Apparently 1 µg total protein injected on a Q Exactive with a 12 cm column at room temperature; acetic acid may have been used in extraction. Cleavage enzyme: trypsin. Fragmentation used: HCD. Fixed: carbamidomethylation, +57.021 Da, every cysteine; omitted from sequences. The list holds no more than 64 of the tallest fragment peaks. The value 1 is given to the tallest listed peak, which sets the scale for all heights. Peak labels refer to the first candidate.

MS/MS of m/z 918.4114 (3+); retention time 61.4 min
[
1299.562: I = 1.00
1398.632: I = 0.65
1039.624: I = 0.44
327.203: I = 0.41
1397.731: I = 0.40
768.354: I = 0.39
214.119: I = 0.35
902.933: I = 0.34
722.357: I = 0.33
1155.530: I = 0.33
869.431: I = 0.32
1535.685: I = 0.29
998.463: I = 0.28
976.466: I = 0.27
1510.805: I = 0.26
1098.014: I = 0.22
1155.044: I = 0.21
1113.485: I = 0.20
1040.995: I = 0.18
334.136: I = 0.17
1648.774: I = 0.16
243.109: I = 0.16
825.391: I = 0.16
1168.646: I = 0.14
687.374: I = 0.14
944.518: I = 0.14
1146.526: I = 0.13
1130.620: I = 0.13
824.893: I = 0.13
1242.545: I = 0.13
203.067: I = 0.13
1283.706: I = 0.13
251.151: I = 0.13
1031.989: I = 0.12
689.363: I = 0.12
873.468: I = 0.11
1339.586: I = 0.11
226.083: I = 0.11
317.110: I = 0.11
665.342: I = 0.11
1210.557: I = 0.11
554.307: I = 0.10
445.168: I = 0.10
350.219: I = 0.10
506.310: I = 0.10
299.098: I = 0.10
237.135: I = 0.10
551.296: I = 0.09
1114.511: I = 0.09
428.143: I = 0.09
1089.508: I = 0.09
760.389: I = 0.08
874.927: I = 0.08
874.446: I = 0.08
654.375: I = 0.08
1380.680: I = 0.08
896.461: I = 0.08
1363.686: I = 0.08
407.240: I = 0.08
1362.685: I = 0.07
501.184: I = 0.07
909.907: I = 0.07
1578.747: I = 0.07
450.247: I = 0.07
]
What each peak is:
ion	m/z
y3	450.25
y4	551.30
y5	665.34
y6	722.36
y7	869.43
y8	998.46
y9	1113.49
y10	1242.55
y11	1299.56
y12	1398.63
y13	1535.69
y13(2+)	768.35
y14	1648.77
y14(2+)	824.89
y16(2+)	902.93
y17(2+)	976.47
y18(2+)	1041.00
y19(2+)	1098.01
y20(2+)	1155.04
b2	203.07
b3	317.11
b4	445.17
y18-18(2+)	1031.99
y19-17(2+)	1089.51
y20-17(2+)	1146.53
y21-17(2+)	1210.56
b3-18	299.10
b4-17	428.14
HV internal	237.14
NQ internal	243.11
LH internal	251.15
VLH internal	350.22
GVLH internal	407.24
y14(2+)+i	825.39
Assignment: SDNQNNEFGVLHVGEDEFGNTFQR
Estimated confidence: 0.99
Other contenders: none
Elemental formula: C117H169N35O43 | Theoretical neutral mass: 2752.2113 Da | Precursor mass error: +0.4 ppm | Share of listed intensity explained: 60% | Bonds covered: 19 of 23 | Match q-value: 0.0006